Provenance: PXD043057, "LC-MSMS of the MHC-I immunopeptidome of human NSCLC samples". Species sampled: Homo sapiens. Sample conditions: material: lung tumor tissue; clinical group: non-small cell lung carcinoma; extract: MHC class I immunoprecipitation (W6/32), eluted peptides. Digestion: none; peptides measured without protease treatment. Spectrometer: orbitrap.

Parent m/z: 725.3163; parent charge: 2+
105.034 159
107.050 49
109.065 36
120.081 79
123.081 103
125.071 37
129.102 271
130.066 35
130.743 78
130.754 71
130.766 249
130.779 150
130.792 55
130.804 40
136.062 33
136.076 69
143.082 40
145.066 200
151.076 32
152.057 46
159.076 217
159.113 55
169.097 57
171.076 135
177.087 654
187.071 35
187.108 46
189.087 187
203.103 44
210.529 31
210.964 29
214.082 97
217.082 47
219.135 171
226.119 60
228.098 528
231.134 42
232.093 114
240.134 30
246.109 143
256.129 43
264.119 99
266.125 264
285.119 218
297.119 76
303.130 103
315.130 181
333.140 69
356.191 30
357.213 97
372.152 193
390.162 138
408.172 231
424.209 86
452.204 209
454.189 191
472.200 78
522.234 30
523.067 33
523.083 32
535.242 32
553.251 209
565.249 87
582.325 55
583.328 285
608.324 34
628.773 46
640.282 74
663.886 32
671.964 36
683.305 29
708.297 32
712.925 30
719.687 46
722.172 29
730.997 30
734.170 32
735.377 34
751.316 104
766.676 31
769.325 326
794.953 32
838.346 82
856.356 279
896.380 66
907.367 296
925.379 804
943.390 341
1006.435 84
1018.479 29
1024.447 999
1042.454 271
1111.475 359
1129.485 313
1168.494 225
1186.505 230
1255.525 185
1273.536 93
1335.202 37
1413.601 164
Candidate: AGHWTSESSVSGSTG
Confidence in the match: secure, 99%
Elemental formula: C59H88N18O25; Theoretical neutral mass: 1448.6168 Da; Bonds covered: 11 of 14; From protein: Fibrinogen alpha chain (FGA, P02671); Protein positions: 370-384; Species: Homo sapiens; Stretches of unproven order: A1-H3, T14-G15
What each peak is:
1024.45 → b10-18
925.38 → b9-18
177.09 → y2
1111.48 → b11-18
943.39 → b9
769.33 → b7
1129.49 → b11
856.36 → b8
1042.45 → b10
266.13 → b3
408.17 → y5
1186.51 → b12
1168.49 → b12-18
159.08 → y2-18
553.25 → b5
452.20 → b4
189.09 → int TS
1255.53 → b13-18
246.11 → y3-18
390.16 → y5-18
171.08 → int TS-18
232.09 → int SGS
751.32 → b7-18
303.13 → y4-18
264.12 → y3
214.08 → int SGS-18
1273.54 → b13
565.25 → b11^2+
424.21 → a4
838.35 → b8-18
472.20 → b9^2+
640.28 → b6
333.14 → int SGST
169.10 → int SV-18
159.11 → int SV-28
217.08 → int SE
187.11 → int SV
535.24 → b5-18